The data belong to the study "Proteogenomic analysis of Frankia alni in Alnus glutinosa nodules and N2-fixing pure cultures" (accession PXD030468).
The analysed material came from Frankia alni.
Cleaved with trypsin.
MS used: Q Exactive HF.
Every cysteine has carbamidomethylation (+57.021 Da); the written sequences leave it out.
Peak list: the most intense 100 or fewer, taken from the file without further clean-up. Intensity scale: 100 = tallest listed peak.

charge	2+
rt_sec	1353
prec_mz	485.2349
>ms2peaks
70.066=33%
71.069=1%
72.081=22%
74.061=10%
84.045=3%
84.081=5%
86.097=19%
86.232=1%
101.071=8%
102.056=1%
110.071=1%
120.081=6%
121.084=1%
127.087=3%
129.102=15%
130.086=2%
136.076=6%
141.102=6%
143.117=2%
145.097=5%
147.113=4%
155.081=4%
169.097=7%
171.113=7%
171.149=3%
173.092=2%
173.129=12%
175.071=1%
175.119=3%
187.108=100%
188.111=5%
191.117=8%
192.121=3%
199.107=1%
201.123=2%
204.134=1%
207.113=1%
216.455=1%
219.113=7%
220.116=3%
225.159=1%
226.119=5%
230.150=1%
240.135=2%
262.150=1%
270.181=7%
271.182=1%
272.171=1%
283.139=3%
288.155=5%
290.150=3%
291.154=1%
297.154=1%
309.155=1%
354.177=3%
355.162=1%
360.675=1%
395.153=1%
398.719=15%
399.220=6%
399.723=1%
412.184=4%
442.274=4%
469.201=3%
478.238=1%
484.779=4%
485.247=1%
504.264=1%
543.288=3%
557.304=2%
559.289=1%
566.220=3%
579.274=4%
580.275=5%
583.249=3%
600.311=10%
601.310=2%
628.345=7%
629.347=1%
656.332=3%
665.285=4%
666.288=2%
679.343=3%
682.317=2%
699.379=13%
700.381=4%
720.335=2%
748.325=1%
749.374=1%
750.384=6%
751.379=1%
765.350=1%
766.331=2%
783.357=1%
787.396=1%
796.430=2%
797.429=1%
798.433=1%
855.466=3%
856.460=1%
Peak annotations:
70.066,immonium P
71.069,immonium P isotope
72.081,immonium V
74.061,immonium T
84.045,immonium Q-NH3
101.071,immonium Q
127.087,a(2)
155.081,b(2)
169.097,y(2)-H2O
173.129,int. VT-CO
187.108,y(2)
188.111,y(2) isotope
199.107,int. TP
201.123,int. VT
226.119,int. PQ
283.139,b(3)
288.155,y(3)
297.154,int. PQA
354.177,b(4)
412.184,int. PQAD
469.201,b(5)
566.220,b(6)-NH3
583.249,b(6)
665.285,b(7)-NH3
666.288,b(7)-NH3 isotope
682.317,b(7)
765.350,b(8)-H2O
766.331,b(8)-NH3
783.357,b(8)
What it could be: {"GPQADNVTPA": "99%"}
Modified residues: none | Molecular formula: C40H64N12O16 | Calculated monoisotopic mass: 968.4563 Da | Precursor mass error: -1.1 ppm | Matched intensity: 51% | Backbone bonds with an ion: 7 of 9 | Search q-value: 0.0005 | Protein match: Major cold shock protein, ssDNA-binding property (cspA, Q0RAX7) | Taxon: Frankia alni | Neutral mass: 968.455 Da
Another precursor seems to contribute: IGVVGPNGAGK (2+, m/z 484.78): y(1) 147.113, b(2) 171.113, y(2) 204.134, b(3) 270.181, y(6) 543.288, y(7) 600.311, y(8) 699.379, y(10) 855.466